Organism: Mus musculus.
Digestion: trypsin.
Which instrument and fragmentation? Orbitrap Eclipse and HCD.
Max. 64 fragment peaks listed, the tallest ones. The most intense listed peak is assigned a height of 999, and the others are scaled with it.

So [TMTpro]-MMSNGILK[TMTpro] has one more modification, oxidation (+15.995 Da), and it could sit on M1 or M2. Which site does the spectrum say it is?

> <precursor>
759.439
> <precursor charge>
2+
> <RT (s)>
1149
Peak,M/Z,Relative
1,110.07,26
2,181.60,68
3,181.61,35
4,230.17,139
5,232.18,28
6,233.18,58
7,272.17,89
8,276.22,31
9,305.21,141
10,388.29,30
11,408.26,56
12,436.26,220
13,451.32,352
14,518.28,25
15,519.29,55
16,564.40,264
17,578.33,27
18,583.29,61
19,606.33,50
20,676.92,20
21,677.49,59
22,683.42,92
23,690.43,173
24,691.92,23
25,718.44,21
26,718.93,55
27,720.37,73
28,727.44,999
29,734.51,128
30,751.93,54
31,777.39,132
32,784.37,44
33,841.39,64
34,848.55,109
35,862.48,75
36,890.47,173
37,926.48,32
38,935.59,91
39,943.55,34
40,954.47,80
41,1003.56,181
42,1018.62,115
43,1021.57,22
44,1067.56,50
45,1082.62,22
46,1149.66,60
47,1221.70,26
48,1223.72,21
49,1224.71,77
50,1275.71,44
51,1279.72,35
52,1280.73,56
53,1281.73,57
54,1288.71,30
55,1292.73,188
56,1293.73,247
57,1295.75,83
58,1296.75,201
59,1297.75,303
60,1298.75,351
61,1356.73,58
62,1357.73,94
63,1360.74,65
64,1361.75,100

Localization to M2 is in line with b1 at 436.26 and y7 at 1082.62; localization to M1 is not. Localized to M2: [TMTpro]-MM[Oxidation]SNGILK[TMTpro].

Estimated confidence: 99%
Peak labels: intact tag = 305.21, a1 = 408.26, b1 = 436.26, y1 = 451.32, b2-CH4SO = 519.29, y2 = 564.40, b2 = 583.29, b3-CH4SO = 606.33, y3 = 677.49, b4-CH4SO = 720.37, precursor-CH4SO 2+ = 727.44, y4 = 734.51, b5-CH4SO = 777.39, b4 = 784.37, b5 = 841.39, y5 = 848.55, b6-CH4SO = 890.47, a6 = 926.48, y6 = 935.59, b6 = 954.47, b7-CH4SO = 1003.56, y7-CH4SO = 1018.62, b7 = 1067.56, y7 = 1082.62